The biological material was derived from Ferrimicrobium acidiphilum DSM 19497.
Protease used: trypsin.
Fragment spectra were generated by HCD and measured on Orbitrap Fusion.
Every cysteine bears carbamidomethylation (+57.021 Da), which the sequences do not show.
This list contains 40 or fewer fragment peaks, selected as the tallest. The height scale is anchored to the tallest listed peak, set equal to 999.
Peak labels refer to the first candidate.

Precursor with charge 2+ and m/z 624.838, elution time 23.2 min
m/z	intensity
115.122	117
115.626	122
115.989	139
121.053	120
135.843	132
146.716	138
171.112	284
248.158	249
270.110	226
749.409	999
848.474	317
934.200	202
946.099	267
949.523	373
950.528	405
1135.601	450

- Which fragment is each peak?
  171.112 = b2; 248.158 = y2; 749.409 = y7; 848.474 = y8; 949.523 = y9; 950.528 = y9 iso1; 1135.601 = y11

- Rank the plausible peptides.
  LGETVTEGTITK
Confidence: near certain, 99%

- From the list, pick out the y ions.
  y2, y7, y8, y9 and y11.

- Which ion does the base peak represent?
  The ion at m/z 749.409 is y7, corresponding to the last 7 residues (TEGTITK), charge 1+.